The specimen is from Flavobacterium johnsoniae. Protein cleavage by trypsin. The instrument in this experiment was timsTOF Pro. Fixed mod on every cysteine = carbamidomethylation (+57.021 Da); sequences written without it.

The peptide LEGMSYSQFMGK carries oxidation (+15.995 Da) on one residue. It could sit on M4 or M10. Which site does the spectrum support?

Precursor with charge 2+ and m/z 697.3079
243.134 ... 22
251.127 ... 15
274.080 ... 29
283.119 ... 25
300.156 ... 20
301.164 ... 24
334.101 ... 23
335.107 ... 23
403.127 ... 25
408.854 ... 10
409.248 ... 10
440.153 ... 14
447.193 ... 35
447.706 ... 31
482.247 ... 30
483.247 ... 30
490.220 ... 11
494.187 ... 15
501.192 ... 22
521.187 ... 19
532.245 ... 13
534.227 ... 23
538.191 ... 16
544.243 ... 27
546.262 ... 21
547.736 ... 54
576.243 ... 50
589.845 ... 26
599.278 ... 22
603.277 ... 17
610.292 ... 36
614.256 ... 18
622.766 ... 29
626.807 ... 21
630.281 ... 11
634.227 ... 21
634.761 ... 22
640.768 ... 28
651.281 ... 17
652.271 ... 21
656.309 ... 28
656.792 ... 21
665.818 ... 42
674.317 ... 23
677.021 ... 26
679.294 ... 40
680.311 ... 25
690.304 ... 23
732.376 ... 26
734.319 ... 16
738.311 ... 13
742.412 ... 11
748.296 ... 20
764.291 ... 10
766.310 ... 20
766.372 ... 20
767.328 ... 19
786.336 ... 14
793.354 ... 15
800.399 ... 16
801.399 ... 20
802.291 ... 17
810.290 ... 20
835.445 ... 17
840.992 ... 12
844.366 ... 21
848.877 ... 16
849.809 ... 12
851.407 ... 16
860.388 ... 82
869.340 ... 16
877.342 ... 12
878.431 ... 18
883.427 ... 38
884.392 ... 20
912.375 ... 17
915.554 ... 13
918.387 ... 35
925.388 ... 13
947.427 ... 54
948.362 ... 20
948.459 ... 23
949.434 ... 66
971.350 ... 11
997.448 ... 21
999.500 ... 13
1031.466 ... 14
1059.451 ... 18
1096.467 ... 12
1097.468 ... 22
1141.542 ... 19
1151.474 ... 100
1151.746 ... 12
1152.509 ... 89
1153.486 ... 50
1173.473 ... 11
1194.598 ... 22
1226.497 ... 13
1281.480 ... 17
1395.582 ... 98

M4 is the site: LEGM(+15.99)SYSQFMGK. There is a fit between y5 at 610.292, y7 at 860.388 and y8 at 947.427 and M4, and none between y5 at 610.292, y7 at 860.388 and y8 at 947.427 and M10.

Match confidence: confident, 99%
What each peak is:
b2: 243.134
b3: 300.156
b4: 447.193
y4: 482.247
b5: 534.227
y10-CH4SO++: 544.243
y9++: 547.736
y10++: 576.243
y5: 610.292
y11++: 640.768
y6-NH3: 680.311
b7-H2O: 766.310
y7: 860.388
b8: 912.375
y8: 947.427
b9: 1059.451
y10: 1151.474
b10-NH3: 1173.473